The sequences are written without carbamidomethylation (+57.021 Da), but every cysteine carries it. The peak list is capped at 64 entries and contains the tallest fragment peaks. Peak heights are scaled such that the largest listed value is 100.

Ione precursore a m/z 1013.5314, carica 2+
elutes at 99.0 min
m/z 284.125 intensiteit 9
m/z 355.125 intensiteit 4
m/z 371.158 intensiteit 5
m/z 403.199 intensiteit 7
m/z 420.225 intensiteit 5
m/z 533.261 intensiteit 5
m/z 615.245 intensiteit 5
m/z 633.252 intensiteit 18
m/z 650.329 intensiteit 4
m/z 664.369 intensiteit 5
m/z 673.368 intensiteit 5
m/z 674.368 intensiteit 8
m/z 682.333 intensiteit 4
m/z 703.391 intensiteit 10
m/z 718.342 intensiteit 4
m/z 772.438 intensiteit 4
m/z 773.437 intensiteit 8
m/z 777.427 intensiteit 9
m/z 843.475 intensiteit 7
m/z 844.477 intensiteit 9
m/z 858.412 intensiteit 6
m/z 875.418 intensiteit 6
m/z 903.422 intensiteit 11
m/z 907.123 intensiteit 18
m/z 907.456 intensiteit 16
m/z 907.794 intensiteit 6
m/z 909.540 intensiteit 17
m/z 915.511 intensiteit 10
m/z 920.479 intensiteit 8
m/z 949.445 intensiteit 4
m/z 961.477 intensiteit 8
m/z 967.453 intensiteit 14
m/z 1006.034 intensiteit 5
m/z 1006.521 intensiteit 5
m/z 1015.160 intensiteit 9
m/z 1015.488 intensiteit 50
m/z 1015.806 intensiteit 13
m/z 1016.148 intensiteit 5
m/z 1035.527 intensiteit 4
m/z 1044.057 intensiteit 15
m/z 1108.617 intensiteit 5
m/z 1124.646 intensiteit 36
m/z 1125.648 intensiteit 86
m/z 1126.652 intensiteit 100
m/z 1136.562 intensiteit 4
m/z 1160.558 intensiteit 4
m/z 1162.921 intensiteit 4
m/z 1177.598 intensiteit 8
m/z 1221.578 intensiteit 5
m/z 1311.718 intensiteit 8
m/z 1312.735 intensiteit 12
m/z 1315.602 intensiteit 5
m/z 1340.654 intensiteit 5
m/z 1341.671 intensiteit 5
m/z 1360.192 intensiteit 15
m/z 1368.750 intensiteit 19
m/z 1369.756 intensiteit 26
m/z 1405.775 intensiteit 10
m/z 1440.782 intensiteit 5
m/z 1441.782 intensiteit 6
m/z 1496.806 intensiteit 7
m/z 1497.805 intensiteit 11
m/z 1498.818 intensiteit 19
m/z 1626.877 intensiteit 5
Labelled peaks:
673.368: y5+
772.438: y6+
843.475: y7+
1124.646: y10+
403.199: b3+
Possible sequences:
1. LAW(diox)QGAGWPLAAVQELQR (confidence 0.30)
2. LAWQGAGW(diox)PLAAVQELQR (confidence 0.05)
Localization is not certain.
Observed mass: 2025.048 Da

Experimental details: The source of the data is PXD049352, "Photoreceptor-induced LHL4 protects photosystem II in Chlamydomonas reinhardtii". The sample material stems from Chlamydomonas reinhardtii. Protein cleavage by trypsin. Note that the instrument was Orbitrap Exploris 480.